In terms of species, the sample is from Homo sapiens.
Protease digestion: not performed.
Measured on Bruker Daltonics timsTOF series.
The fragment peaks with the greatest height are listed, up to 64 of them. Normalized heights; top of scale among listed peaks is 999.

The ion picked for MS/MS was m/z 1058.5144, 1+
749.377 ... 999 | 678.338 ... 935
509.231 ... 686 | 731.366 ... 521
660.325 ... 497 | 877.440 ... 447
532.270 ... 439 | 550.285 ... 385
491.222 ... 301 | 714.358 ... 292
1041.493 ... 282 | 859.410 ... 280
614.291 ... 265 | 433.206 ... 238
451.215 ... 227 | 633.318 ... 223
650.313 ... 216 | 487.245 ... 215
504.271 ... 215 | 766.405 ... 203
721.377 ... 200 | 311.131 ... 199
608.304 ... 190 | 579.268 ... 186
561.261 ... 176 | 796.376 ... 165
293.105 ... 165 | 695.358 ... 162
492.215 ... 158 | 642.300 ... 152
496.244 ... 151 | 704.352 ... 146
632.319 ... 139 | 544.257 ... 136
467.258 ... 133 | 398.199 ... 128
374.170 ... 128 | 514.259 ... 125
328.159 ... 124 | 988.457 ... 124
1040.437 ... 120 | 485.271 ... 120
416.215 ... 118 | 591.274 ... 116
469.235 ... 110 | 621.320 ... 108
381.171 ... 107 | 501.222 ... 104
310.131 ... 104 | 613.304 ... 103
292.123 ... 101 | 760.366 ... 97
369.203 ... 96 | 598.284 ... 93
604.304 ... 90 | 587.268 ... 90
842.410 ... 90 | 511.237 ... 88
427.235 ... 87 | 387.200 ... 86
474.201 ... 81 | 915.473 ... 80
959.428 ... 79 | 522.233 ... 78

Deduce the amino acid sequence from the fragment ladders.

The neutral mass calculated from the precursor m/z 1058.5144 and charge 1+ is 1057.507 Da.

Beginning at water plus a proton (19.018), read the y ions from the C-terminus:
y2 310.131: +291.113 = tentatively Q + Y, order unknown
y3 381.171: +71.040 = A
y4 509.231: +128.060 = Q
y5 608.304: +99.073 = V
y7 796.376: +188.072 = tentatively G + M, or S + T, order unknown
y8 959.428: +163.052 = Y
From: last y ion; to: whole peptide (MH+); difference: 99.09 = V

Beginning at a proton (1.007), read the b ions from the N-terminus:
b(n) 451.215: +450.208 = a stretch of undetermined residues
b(n) 550.285: +99.070 = V
b(n) 678.338: +128.053 = Q
b(n) 749.377: +71.039 = A
b(n) 877.440: +128.063 = Q
From the last b ion to the whole peptide (MH+ - H2O): 163.06 = Y

These singly charged ions give only part of the sequence: VY[gap 188.072]VQAQY.

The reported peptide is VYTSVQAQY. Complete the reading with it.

The gap of 188.072 is TS, calculated 188.080.
Calculated mass 1057.508 Da; observed 1057.507 Da.

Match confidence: 0.99
Fragment ions: [(310.131, "y2"), (381.171, "y3"), (509.231, "y4"), (608.304, "y5"), (796.376, "y7"), (959.428, "y8"), (451.215, "b4"), (550.285, "b5"), (678.338, "b6"), (749.377, "b7"), (877.440, "b8"), (292.123, "y2-H2O"), (491.222, "y4-H2O"), (492.215, "y4-NH3"), (591.274, "y5-NH3"), (433.206, "b4-H2O"), (532.270, "b5-H2O"), (660.325, "b6-H2O"), (731.366, "b7-H2O"), (859.410, "b8-H2O"), (721.377, "a7"), (1041.493, "precursor-NH3"), (328.159, "int QAQ"), (416.215, "int TSVQ")]